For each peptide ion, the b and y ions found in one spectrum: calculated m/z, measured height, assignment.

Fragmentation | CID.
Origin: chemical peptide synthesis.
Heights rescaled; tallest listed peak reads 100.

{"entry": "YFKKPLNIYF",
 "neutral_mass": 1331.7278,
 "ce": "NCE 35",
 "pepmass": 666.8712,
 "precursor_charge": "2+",
 "masses": [311.14, 329.15, 389.24, 439.23, 442.23, 446.26, 502.80, 511.81, 556.28, 567.33, 584.33, 585.34, 669.36, 766.41, 777.47, 891.51, 894.51, 1004.59, 1022.60, 1167.66, 1169.67],
 "heights": [19.57, 36.72, 0.41, 6.88, 1.98, 1.58, 22.95, 19.15, 1.35, 15.76, 100.00, 14.86, 0.14, 20.24, 8.13, 14.92, 26.10, 70.56, 27.25, 3.28, 1.51],
 "annotation": ["b2", "y2", "b6++", "b3", "y3", "b7++", "b8++", "y8++", "y4", "b4", "b9++", "y9++", "y5", "y6", "b6", "b7", "y7", "b8", "y8", "b9", "y9"]}

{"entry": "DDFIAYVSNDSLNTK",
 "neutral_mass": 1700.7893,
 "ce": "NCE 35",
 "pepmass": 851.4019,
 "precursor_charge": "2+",
 "masses": [248.16, 362.20, 378.13, 396.20, 475.29, 489.25, 491.21, 562.25, 562.32, 570.78, 606.30, 662.84, 677.35, 725.31, 736.38, 791.39, 793.89, 824.38, 878.42, 911.41, 977.49, 1025.46, 1140.48, 1140.55, 1211.59, 1227.52, 1324.67, 1340.60, 1454.64, 1471.74, 1555.69],
 "heights": [1.83, 12.41, 13.57, 0.03, 6.38, 0.45, 14.03, 33.81, 33.81, 1.97, 0.57, 1.89, 11.78, 37.65, 2.38, 31.45, 1.37, 61.96, 100.00, 19.62, 58.59, 2.93, 60.35, 60.35, 41.43, 7.07, 5.32, 13.10, 14.50, 0.10, 6.86],
 "annotation": ["y2", "y3", "b3", "y7++", "y4", "y9++", "b4", "b5", "y5", "y10++", "y11++", "y12++", "y6", "b6", "y13++", "y7", "y14++", "b7", "y8", "b8", "y9", "b9", "b10", "y10", "y11", "b11", "y12", "b12", "b13", "y13", "b14"]}

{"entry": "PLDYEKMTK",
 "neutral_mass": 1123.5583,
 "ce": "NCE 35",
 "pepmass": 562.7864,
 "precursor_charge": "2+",
 "masses": [211.14, 248.16, 254.15, 318.67, 326.17, 373.69, 379.20, 400.20, 439.21, 457.72, 489.23, 507.30, 514.26, 618.28, 636.34, 746.37, 799.40, 877.41, 914.43, 978.46, 1027.51],
 "heights": [13.59, 5.28, 0.85, 0.28, 19.59, 0.71, 10.63, 3.24, 0.96, 8.81, 11.49, 14.36, 22.53, 11.11, 11.78, 7.76, 29.42, 8.28, 100.00, 16.82, 16.61],
 "annotation": ["b2", "y2", "y4++", "y5++", "b3", "b6++", "y3", "y6++", "b7++", "y7++", "b4", "y4", "y8++", "b5", "y5", "b6", "y6", "b7", "y7", "b8", "y8"]}

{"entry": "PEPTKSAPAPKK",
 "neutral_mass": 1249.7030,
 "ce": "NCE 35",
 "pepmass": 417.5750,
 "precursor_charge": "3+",
 "masses": [147.11, 222.15, 227.10, 270.68, 275.21, 277.15, 306.20, 320.67, 324.16, 349.71, 356.19, 372.26, 404.71, 425.20, 440.23, 443.30, 464.28, 488.76, 512.81, 540.35, 552.81, 553.30, 577.33, 611.39, 640.33, 698.42, 711.37, 826.51, 879.46],
 "heights": [2.70, 0.25, 23.35, 6.41, 0.31, 0.32, 0.70, 0.65, 0.69, 1.46, 6.51, 2.44, 2.54, 2.00, 2.47, 0.67, 0.36, 2.32, 100.00, 8.94, 7.51, 7.51, 1.66, 0.47, 0.34, 1.76, 1.74, 0.54, 1.80],
 "annotation": ["y1", "y4++", "b2", "y5++", "y2", "b5++", "y6++", "b6++", "b3", "y7++", "b7++", "y3", "b8++", "b4", "b9++", "y4", "y9++", "b10++", "y10++", "y5", "b11++", "b5", "y11++", "y6", "b6", "y7", "b7", "y8", "b9"]}